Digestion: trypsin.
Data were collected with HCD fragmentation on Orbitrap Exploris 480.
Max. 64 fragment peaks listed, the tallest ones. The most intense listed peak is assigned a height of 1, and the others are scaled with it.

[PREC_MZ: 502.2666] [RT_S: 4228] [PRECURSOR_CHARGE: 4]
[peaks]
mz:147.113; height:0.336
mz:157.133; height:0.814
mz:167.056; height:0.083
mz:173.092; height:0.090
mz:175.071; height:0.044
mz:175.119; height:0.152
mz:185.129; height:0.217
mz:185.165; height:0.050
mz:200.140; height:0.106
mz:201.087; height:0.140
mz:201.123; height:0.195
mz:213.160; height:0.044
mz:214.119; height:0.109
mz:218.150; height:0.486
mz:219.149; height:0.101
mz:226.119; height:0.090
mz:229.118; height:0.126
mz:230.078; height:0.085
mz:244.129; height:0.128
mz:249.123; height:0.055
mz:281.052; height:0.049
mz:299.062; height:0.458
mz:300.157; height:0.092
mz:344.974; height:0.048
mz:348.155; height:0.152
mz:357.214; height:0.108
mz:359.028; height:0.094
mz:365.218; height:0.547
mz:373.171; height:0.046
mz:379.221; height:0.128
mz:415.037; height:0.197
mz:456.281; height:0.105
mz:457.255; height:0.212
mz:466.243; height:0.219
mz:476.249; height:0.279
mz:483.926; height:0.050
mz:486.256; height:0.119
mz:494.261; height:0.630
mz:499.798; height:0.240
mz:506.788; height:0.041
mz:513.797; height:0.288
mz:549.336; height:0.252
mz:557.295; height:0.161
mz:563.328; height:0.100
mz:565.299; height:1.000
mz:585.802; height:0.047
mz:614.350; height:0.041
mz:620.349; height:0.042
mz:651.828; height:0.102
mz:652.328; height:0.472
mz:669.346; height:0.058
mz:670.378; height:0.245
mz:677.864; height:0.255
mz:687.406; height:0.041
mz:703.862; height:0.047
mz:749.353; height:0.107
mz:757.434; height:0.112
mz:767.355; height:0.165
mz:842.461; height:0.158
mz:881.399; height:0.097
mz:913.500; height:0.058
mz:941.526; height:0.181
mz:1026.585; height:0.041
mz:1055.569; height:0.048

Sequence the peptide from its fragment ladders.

Precursor m/z = 502.2666, charge = 4+, neutral mass = 2005.037 Da.

y-ion series, C-terminus onward, starting at 19.018 (water plus a proton):
y1 147.113: +128.095 = K
y2 218.150: +71.037 = A
y3 365.218: +147.068 = F
y4 494.261: +129.043 = E
y5 565.299: +71.038 = A
y6 652.328: +87.029 = S
y7 767.355: +115.027 = D
y8 881.399: +114.044 = N
Subtracting the last y ion from MH+: 1124.65 = a gap of unknown composition

Series: b; read from: N-terminus; start: a proton (1.007):
b2 185.129: +184.122 = a gap, perhaps A + L/I
b3 300.157: +115.028 = D
b5 557.295: +257.138 = a gap, perhaps E + K, or R + T
b6 670.378: +113.083 = L/I
b8 913.500: +243.122 = a gap, perhaps D + K, or R + S
b9 1026.585: +113.085 = L/I

Given the precursor mass, the b ion at 1026.585 and the y ion at 881.399 break bonds that are 99.07 apart: V

These singly charged ions give only part of the sequence: [184.122]D[257.138]L[243.122]LVNDSAEFAK. L stands for leucine or isoleucine, which have the same mass.

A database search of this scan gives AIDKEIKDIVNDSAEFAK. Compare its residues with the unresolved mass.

184.122: AI, 184.121 by calculation
257.138: KE, 257.138 by calculation
243.122: KD, 243.122 by calculation
Total: 2005.037 Da calculated, 2005.037 Da from the precursor.

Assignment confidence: almost certain, 99%
Annotation: [(147.11, "y1"), (218.15, "y2"), (365.22, "y3"), (494.26, "y4"), (565.30, "y5"), (652.33, "y6"), (767.36, "y7"), (881.40, "y8"), (483.93, "y13(3+)"), (185.13, "b2"), (300.16, "b3"), (557.30, "b5"), (670.38, "b6"), (913.50, "b8"), (457.26, "b8(2+)"), (1026.59, "b9"), (513.80, "b9(2+)"), (563.33, "b10(2+)"), (620.35, "b11(2+)"), (677.86, "b12(2+)"), (200.14, "y2-H2O"), (201.12, "y2-NH3"), (476.25, "y4-H2O"), (749.35, "y7-H2O"), (669.35, "b12-NH3(2+)"), (157.13, "a2"), (173.09, "internal AE-CO"), (185.17, "internal IV-CO"), (201.09, "internal AE"), (213.16, "internal IV"), (214.12, "internal VN"), (229.12, "internal ID"), (230.08, "internal ND"), (244.13, "internal DK"), (348.16, "internal AEF"), (357.21, "internal IDK"), (373.17, "internal DKE"), (456.28, "internal KDIV"), (486.26, "internal IDKE")]